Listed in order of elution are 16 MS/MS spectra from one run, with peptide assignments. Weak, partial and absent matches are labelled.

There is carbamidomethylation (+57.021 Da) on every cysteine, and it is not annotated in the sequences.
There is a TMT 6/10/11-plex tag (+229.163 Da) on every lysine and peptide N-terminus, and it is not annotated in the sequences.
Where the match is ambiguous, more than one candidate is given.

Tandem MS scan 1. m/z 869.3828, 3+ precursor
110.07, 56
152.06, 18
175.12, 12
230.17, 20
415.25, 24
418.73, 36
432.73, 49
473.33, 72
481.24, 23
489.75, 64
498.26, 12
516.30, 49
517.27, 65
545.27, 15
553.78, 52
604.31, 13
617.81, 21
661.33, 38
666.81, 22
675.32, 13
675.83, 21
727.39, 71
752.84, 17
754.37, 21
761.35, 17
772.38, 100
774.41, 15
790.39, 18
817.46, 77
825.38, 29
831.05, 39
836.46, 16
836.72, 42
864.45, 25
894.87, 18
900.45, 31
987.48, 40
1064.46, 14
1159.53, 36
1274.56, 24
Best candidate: GQTPNHNQQDGDSGS[+79.9663]LGSPSASR, probable, 90% / GQTPNHNQQDGDS[+79.9663]GSLGSPSASR, outside chance, 5%
Residues the ladder does not order: G1-Q2, P4-N5, G11-D12, S13-S15, P19-S22
Ions assigned for the leading candidate:
| m/z | ion |
|---|---|
| 175.12 | y1 |
| 517.27 | y5 |
| 604.31 | y6 |
| 661.33 | y7 |
| 774.41 | y8 |
| 415.25 | b2 |
| 516.30 | b3 |
| 727.39 | b5 |
| 864.45 | b6 |
| 432.73 | b6^2+ |
| 489.75 | b7^2+ |
| 553.78 | b8^2+ |
| 617.81 | b9^2+ |
| 675.32 | b10^2+ |
| 761.35 | b12^2+ |
| 900.45 | y10-H3PO4 |
| 987.48 | y11-H3PO4 |
| 1159.53 | y13-H3PO4 |
| 1274.56 | y14-H3PO4 |
| 481.24 | b7-NH3^2+ |
| 545.27 | b8-NH3^2+ |
| 666.81 | b10-NH3^2+ |
| 752.84 | b12-NH3^2+ |
| 836.46 | a6 |
| 836.72 | prec-H3PO4^3+ |
| 110.07 | immonium H |
| 230.17 | intact tag |
| 675.83 | b10^2+ isotope |

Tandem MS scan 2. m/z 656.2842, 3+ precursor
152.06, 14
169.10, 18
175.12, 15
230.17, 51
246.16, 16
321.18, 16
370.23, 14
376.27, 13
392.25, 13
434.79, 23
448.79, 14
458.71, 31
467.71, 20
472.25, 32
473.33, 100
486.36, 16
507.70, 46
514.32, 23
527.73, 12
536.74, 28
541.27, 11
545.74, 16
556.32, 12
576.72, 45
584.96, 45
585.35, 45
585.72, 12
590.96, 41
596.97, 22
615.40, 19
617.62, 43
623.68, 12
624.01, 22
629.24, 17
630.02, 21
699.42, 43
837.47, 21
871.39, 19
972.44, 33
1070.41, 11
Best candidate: GRS[+79.9663]ECDSS[+79.9663]PEPK, favoured, 70% / GRS[+79.9663]ECDS[+79.9663]SPEPK, outside chance, 20%
Ions assigned for the leading candidate:
| m/z | ion |
|---|---|
| 376.27 | y1 |
| 473.33 | y2 |
| 699.42 | y4 |
| 507.70 | b6^2+ |
| 585.35 | y3-NH3 |
| 321.18 | b4-H3PO4^2+ |
| 458.71 | b6-H3PO4^2+ |
| 585.72 | b8-H3PO4^2+ |
| 230.17 | intact tag |

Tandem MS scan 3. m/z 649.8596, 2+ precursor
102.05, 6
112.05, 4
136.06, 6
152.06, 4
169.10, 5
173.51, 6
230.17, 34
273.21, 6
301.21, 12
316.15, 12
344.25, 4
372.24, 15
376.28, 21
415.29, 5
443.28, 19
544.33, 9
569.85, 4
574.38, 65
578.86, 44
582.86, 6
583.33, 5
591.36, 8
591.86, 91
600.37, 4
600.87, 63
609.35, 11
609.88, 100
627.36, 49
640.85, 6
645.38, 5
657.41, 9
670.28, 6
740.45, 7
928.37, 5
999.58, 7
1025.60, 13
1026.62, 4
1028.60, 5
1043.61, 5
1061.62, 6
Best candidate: AAATT[+79.9663]PTK, probable, 95%
Residues the ladder does not order: P6-T7
Ions assigned:
| m/z | ion |
|---|---|
| 376.28 | y1 |
| 574.38 | y3 |
| 301.21 | b1 |
| 372.24 | b2 |
| 443.28 | b3 |
| 544.33 | b4 |
| 657.41 | y4-H3PO4 |
| 627.36 | b5-H3PO4 |
| 273.21 | a1 |
| 344.25 | a2 |
| 415.29 | a3 |
| 600.87 | prec-H3PO4^2+ |
| 640.85 | prec-H2O^2+ |
| 230.17 | intact tag |

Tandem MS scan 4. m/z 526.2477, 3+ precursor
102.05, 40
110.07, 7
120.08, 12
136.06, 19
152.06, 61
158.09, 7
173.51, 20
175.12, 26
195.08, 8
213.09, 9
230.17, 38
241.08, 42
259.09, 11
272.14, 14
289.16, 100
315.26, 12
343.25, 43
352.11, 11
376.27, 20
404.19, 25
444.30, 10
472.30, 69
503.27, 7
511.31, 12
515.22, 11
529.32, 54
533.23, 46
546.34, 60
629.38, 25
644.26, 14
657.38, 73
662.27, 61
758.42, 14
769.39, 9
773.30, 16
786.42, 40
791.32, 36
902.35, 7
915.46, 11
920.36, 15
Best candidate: LEGQEEEEDNR, secure, 99%
Residues the ladder does not order: none
Ions assigned:
| m/z | ion |
|---|---|
| 175.12 | y1 |
| 289.16 | y2 |
| 404.19 | y3 |
| 533.23 | y4 |
| 662.27 | y5 |
| 791.32 | y6 |
| 920.36 | y7 |
| 343.25 | b1 |
| 472.30 | b2 |
| 529.32 | b3 |
| 657.38 | b4 |
| 786.42 | b5 |
| 915.46 | b6 |
| 158.09 | y1-NH3 |
| 272.14 | y2-NH3 |
| 515.22 | y4-H2O |
| 644.26 | y5-H2O |
| 773.30 | y6-H2O |
| 902.35 | y7-H2O |
| 511.31 | b3-H2O |
| 769.39 | b5-NH3 |
| 315.26 | a1 |
| 444.30 | a2 |
| 629.38 | a4 |
| 758.42 | a5 |
| 241.08 | int(EE-H2O) |
| 259.09 | int(EE) |
| 102.05 | immonium E |
| 230.17 | intact tag |

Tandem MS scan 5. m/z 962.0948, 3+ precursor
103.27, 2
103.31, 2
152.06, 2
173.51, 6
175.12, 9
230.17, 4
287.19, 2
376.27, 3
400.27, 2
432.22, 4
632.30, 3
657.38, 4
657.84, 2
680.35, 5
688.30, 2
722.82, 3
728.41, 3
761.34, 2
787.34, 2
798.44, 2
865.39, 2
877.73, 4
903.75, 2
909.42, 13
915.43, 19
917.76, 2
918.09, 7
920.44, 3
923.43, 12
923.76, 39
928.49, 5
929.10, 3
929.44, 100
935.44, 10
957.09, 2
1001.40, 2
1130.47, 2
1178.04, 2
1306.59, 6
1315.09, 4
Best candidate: GLQEAAEERES[+79.9663]AREEEEAEQER, secure, 99%
Residues the ladder does not order: Q3-E4, A6-E7, E8-S11, A12-E16, A18-E19, Q20-E21
Ions assigned:
| m/z | ion |
|---|---|
| 175.12 | y1 |
| 432.22 | y3 |
| 632.30 | y5 |
| 761.34 | y6 |
| 688.30 | y11^2+ |
| 287.19 | b1 |
| 400.27 | b2 |
| 657.38 | b4 |
| 728.41 | b5 |
| 928.49 | b7 |
| 1130.47 | y9-H2O |
| 722.82 | y12-H3PO4^2+ |
| 787.34 | y13-H3PO4^2+ |
| 865.39 | y14-H3PO4^2+ |
| 1178.04 | b19-H3PO4^2+ |
| 1306.59 | b21-H3PO4^2+ |
| 929.44 | prec-H3PO4^3+ |
| 230.17 | intact tag |

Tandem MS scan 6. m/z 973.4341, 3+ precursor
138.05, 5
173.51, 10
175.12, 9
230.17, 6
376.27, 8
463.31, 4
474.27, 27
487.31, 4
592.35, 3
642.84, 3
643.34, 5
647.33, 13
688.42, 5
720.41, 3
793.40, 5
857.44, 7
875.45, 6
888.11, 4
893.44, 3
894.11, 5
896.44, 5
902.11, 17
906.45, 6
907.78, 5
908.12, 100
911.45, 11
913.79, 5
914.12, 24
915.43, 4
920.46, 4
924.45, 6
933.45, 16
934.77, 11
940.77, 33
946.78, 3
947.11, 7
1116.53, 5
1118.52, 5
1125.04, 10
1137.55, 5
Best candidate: TRS[+79.9663]WDSSSPVDRPEPEAAS[+79.9663]PTTR, outside chance, 35% / TRSWDSSS[+79.9663]PVDRPEPEAAS[+79.9663]PTTR, outside chance, 25% / TRSWDS[+79.9663]SSPVDRPEPEAAS[+79.9663]PTTR, outside chance, 10% / TRSWDSS[+79.9663]SPVDRPEPEAAS[+79.9663]PTTR, outside chance, 10%
Ions assigned for the leading candidate:
| m/z | ion |
|---|---|
| 175.12 | y1 |
| 474.27 | y4 |
| 487.31 | b2 |
| 911.45 | y9-H3PO4 |
| 1137.55 | y11-H3PO4 |
| 647.33 | y12-H3PO4^2+ |
| 933.45 | y18-H3PO4^2+ |
| 857.44 | b5-H3PO4 |
| 1118.52 | b8-H3PO4 |
| 793.40 | b12-H3PO4^2+ |
| 906.45 | b14-H3PO4^2+ |
| 940.77 | prec-H3PO4^3+ |
| 230.17 | intact tag |

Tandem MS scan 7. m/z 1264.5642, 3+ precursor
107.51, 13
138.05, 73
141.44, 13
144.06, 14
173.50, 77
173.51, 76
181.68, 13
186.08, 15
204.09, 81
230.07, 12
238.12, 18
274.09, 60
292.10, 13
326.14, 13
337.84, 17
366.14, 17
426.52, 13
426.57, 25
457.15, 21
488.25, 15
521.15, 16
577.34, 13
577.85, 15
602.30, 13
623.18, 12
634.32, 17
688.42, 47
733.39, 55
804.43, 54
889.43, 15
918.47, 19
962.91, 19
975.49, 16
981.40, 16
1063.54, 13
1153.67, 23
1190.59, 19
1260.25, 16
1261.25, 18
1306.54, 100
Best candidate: SETSVANGSQSESSVSTPSASFEPNNTCENSQSR, probable, 90%
Residues the ladder does not order: S1-S4, S9-Q10, S11-T17, P18-E23, P24-N26, T27-R34
Ions assigned:
| m/z | ion |
|---|---|
| 981.40 | y8 |
| 1306.54 | y11 |
| 962.91 | y17^2+ |
| 634.32 | b4 |
| 733.39 | b5 |
| 804.43 | b6 |
| 918.47 | b7 |
| 975.49 | b8 |
| 1190.59 | b10 |
| 326.14 | int(PNN) |

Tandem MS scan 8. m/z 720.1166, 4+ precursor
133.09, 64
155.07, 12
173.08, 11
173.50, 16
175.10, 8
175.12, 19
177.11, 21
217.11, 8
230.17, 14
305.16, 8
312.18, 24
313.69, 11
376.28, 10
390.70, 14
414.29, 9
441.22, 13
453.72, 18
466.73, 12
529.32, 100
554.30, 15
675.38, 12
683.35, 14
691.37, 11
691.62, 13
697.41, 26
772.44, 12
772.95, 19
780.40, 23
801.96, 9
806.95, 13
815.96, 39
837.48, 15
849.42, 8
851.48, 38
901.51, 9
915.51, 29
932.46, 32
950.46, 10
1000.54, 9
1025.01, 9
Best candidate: ALDPAPLARPSPAGSAQTS[+79.9663]PELEHR, secure, 98%
Residues the ladder does not order: A1-L2, P4-A5, P6-G14, T18-S19
Ions assigned:
| m/z | ion |
|---|---|
| 175.12 | y1 |
| 312.18 | y2 |
| 441.22 | y3 |
| 554.30 | y4 |
| 683.35 | y5 |
| 780.40 | y6 |
| 390.70 | y6^2+ |
| 414.29 | b2 |
| 529.32 | b3 |
| 697.41 | b5 |
| 772.44 | b14^2+ |
| 815.96 | b15^2+ |
| 851.48 | b16^2+ |
| 915.51 | b17^2+ |
| 849.42 | y7-H3PO4 |
| 950.46 | y8-H3PO4 |
| 806.95 | b15-H2O^2+ |
| 1000.54 | b19-H3PO4^2+ |
| 230.17 | intact tag |
| 772.95 | b14^2+ isotope |

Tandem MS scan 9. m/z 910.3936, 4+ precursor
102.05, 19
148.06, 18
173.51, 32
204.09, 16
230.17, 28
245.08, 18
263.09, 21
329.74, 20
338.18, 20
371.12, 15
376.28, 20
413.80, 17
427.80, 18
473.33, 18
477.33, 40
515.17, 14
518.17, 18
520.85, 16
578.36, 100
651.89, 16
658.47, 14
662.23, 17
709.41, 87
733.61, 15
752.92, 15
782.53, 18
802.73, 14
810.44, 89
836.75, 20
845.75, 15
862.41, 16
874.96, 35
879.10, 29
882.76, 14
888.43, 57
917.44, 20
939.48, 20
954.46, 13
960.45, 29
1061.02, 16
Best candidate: AKPVVSDFDSDEEQDEREQSEGS[+79.9663]GTDDE, uncertain, 40% / AKPVVSDFDSDEEQDEREQSEGSGT[+79.9663]DDE, outside chance, 35% / AKPVVSDFDSDEEQDEREQS[+79.9663]EGSGTDDE, outside chance, 25%
Ions assigned for the leading candidate:
| m/z | ion |
|---|---|
| 148.06 | y1 |
| 263.09 | y2 |
| 658.47 | b2 |
| 329.74 | b2^2+ |
| 427.80 | b4^2+ |
| 477.33 | b5^2+ |
| 520.85 | b6^2+ |
| 578.36 | b7^2+ |
| 651.89 | b8^2+ |
| 709.41 | b9^2+ |
| 752.92 | b10^2+ |
| 810.44 | b11^2+ |
| 874.96 | b12^2+ |
| 939.48 | b13^2+ |
| 1061.02 | b15^2+ |
| 802.73 | b17^3+ |
| 845.75 | b18^3+ |
| 888.43 | b19^3+ |
| 917.44 | b20^3+ |
| 960.45 | b21^3+ |
| 245.08 | y2-H2O |
| 518.17 | y5-H2O |
| 662.23 | y7-H3PO4 |
| 102.05 | immonium E |
| 230.17 | intact tag |

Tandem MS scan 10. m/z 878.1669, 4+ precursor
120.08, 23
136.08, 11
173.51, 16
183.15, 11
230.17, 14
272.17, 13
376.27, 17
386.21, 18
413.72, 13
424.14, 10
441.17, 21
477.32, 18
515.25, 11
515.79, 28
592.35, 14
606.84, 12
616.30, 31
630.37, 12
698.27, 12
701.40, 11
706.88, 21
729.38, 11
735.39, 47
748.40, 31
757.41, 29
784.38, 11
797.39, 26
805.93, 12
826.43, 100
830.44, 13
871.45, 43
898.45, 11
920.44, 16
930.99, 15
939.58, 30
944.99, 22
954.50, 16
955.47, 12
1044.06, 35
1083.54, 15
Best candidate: ACKPDLS[+79.9663]AETPMFPGNGDEQPLTENPR, probable, 95%
Residues the ladder does not order: A1-D5, L6-M12, F13-D18, P26-R27
Ions assigned:
| m/z | ion |
|---|---|
| 272.17 | y2 |
| 386.21 | y3 |
| 515.25 | y4 |
| 616.30 | y5 |
| 729.38 | y6 |
| 826.43 | y7 |
| 413.72 | y7^2+ |
| 954.50 | y8 |
| 1083.54 | y9 |
| 515.79 | b5^2+ |
| 920.44 | b12^2+ |
| 606.84 | b7-H3PO4^2+ |
| 706.88 | b9-H3PO4^2+ |
| 757.41 | b10-H3PO4^2+ |
| 797.39 | b10-H2O^2+ |
| 805.93 | b11-H3PO4^2+ |
| 871.45 | b12-H3PO4^2+ |
| 944.99 | b13-H3PO4^2+ |
| 441.17 | int(PGNGD) |
| 120.08 | immonium F |
| 230.17 | intact tag |

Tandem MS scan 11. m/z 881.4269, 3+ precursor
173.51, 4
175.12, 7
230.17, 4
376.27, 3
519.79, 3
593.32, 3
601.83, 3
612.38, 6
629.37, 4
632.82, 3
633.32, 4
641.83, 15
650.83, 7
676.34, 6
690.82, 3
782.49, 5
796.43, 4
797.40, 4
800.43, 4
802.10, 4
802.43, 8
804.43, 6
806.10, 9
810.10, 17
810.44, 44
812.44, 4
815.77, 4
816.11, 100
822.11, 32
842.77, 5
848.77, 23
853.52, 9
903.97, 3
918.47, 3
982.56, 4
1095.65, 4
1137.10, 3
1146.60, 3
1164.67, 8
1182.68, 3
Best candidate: GWRPS[+79.9663]SREDS[+79.9663]LEAGLPLQVR, uncertain, 45% / GWRPSS[+79.9663]REDS[+79.9663]LEAGLPLQVR, uncertain, 40%
Ions assigned for the leading candidate:
| m/z | ion |
|---|---|
| 175.12 | y1 |
| 612.38 | y5 |
| 782.49 | y7 |
| 853.52 | y8 |
| 982.56 | y9 |
| 1095.65 | y10 |
| 629.37 | b3 |
| 690.82 | b9^2+ |
| 1164.67 | y11-H3PO4 |
| 519.79 | b7-H3PO4^2+ |
| 641.83 | b9-H3PO4^2+ |
| 848.77 | prec-H3PO4^3+ |
| 230.17 | intact tag |

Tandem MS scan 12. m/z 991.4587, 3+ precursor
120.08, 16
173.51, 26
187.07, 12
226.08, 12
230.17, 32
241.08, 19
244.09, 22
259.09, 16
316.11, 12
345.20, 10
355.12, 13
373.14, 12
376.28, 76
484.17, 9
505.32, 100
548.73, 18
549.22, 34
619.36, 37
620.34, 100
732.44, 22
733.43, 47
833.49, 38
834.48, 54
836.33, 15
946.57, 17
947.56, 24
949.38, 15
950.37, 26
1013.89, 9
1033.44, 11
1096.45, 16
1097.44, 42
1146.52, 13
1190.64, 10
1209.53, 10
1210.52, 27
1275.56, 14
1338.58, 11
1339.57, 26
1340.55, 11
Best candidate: DNM[+15.9949]NDNFLEGEEENELTLNEK picked at isotope +1, probable, 90%
Residues the ladder does not order: N2-N6, G10-E15
Ions assigned:
| m/z | ion |
|---|---|
| 376.28 | y1 |
| 505.32 | y2 |
| 619.36 | y3 |
| 732.44 | y4 |
| 833.49 | y5 |
| 946.57 | y6 |
| 345.20 | b1 |
| 949.38 | b6 |
| 1096.45 | b7 |
| 1209.53 | b8 |
| 1338.58 | b9 |
| 316.11 | int(EGE) |
| 355.12 | int(EEN-H2O) |
| 373.14 | int(EEN) |
| 120.08 | immonium F |
| 230.17 | intact tag |
| 1210.52 | b8 isotope |

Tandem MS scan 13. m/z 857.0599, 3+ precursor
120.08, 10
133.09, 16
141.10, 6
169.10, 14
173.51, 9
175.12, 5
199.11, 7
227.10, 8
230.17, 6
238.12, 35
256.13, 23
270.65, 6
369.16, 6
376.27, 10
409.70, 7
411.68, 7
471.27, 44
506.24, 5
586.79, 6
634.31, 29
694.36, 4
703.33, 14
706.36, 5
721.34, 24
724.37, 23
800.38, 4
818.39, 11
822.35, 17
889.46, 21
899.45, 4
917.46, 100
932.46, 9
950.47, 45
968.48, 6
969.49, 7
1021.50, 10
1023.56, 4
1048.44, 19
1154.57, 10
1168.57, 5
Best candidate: SAMDSPVPASMFAPEPSS[+79.9663]PGAAR, probable, 95% / SAMDSPVPASMFAPEPS[+79.9663]SPGAAR, outside chance, 5%
Residues the ladder does not order: S1-D4, P8-A13, P14-E15, P16-S18, P19-A22
Ions assigned for the leading candidate:
| m/z | ion |
|---|---|
| 175.12 | y1 |
| 471.27 | y5 |
| 822.35 | y8 |
| 411.68 | y8^2+ |
| 1048.44 | y10 |
| 634.31 | b4 |
| 721.34 | b5 |
| 818.39 | b6 |
| 917.46 | b7 |
| 270.65 | y6-H3PO4^2+ |
| 724.37 | y8-H3PO4 |
| 950.47 | y10-H3PO4 |
| 1021.50 | y11-H3PO4 |
| 1168.57 | y12-H3PO4 |
| 703.33 | b5-H2O |
| 800.38 | b6-H2O |
| 899.45 | b7-H2O |
| 1154.57 | b10-H2O |
| 889.46 | a7 |
| 141.10 | int(PA-CO) |
| 169.10 | int(PA) |
| 199.11 | int(PE-CO) |
| 227.10 | int(PE) |
| 238.12 | int(PAS-H2O) |
| 256.13 | int(PAS) |
| 120.08 | immonium F |
| 230.17 | intact tag |

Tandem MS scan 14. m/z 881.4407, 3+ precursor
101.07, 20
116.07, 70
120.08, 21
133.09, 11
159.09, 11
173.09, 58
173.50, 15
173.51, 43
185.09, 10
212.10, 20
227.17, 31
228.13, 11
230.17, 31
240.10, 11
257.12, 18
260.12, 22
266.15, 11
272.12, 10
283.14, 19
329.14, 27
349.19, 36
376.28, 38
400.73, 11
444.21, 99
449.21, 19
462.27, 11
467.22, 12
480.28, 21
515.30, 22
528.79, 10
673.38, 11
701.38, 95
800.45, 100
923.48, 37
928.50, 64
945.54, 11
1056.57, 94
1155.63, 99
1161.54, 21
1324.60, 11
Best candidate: EVGWVQQVPNATT[+79.9663]PPATLPSSGP, favoured, 80% / EVGWVQQVPNAT[+79.9663]TPPATLPSSGP, outside chance, 15%
Ions assigned for the leading candidate:
| m/z | ion |
|---|---|
| 116.07 | y1 |
| 173.09 | y2 |
| 260.12 | y3 |
| 444.21 | y5 |
| 923.48 | y10 |
| 515.30 | b3 |
| 701.38 | b4 |
| 800.45 | b5 |
| 928.50 | b6 |
| 1056.57 | b7 |
| 1155.63 | b8 |
| 329.14 | y4-H2O |
| 673.38 | a4 |
| 185.09 | int(PS) |
| 212.10 | int(PN) |
| 228.13 | int(VQ) |
| 257.12 | int(QQ) |
| 266.15 | int(PPA) |
| 272.12 | int(PSS) |
| 283.14 | int(PNA) |
| 480.28 | int(PPATL) |
| 101.07 | immonium Q |
| 159.09 | immonium W |
| 230.17 | intact tag |

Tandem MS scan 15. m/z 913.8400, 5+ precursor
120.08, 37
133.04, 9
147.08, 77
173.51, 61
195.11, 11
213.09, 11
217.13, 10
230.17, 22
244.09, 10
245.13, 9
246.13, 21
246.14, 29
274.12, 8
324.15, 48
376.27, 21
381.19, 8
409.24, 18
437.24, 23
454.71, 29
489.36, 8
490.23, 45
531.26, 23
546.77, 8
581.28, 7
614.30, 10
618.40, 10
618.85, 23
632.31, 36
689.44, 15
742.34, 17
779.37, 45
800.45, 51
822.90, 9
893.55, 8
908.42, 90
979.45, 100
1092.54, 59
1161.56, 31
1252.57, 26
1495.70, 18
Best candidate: ADDTFEALCIEPFSSPPELPDVMKPQDSGSSANEQAVQ, uncertain, 60%
Ions assigned:
| m/z | ion |
|---|---|
| 147.08 | y1 |
| 246.14 | y2 |
| 531.26 | b3 |
| 632.31 | b4 |
| 779.37 | b5 |
| 908.42 | b6 |
| 979.45 | b7 |
| 1092.54 | b8 |
| 1252.57 | b9 |
| 742.34 | y7-NH3 |
| 614.30 | b4-H2O |
| 195.11 | int(PP) |
| 213.09 | int(PD) |
| 217.13 | int(PF-CO) |
| 244.09 | int(QD) |
| 245.13 | int(PF) |
| 246.13 | int(LC-CO) |
| 274.12 | int(LC) |
| 324.15 | int(PPE) |
| 437.24 | int(PPEL) |
| 800.45 | int(PDVMK) |
| 120.08 | immonium F |
| 133.04 | immonium C(cam) |
| 230.17 | intact tag |

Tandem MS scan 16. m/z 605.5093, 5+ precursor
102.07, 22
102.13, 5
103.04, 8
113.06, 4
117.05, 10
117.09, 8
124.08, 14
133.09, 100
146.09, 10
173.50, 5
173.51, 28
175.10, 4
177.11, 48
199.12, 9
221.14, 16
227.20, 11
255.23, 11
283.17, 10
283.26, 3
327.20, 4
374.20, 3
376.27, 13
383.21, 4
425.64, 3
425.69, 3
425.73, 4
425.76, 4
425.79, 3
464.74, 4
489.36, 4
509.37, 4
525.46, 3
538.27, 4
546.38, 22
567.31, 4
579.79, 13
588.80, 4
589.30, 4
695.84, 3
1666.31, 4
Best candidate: AHEPTYFTVDCAEAGQGDVSIGIK, probable, 90%
Residues the ladder does not order: A1-E3, P4-T5, V9-D10, C11-I21
Ions assigned:
| m/z | ion |
|---|---|
| 376.27 | y1 |
| 489.36 | y2 |
| 546.38 | y3 |
| 567.31 | b3 |
| 383.21 | b5^2+ |
| 464.74 | b6^2+ |
| 538.27 | b7^2+ |
| 588.80 | b8^2+ |
| 695.84 | b10^2+ |
| 374.20 | b5-H2O^2+ |
| 579.79 | b8-H2O^2+ |
| 589.30 | b8^2+ isotope |

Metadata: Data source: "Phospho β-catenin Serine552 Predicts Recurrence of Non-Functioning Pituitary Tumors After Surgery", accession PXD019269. Organism of origin: Homo sapiens. Conditions of this sample: material: pituitary tumour tissue; clinical group: non-functioning pituitary tumour; extract: TiO2 phosphopeptide enrichment; tmt channels: non-invasive/non-recurrent (126), invasive (127, 129), recurrent (130); fraction: bRPLC fraction 2. Digestion was done with trypsin. These are HCD spectra acquired on LTQ Orbitrap.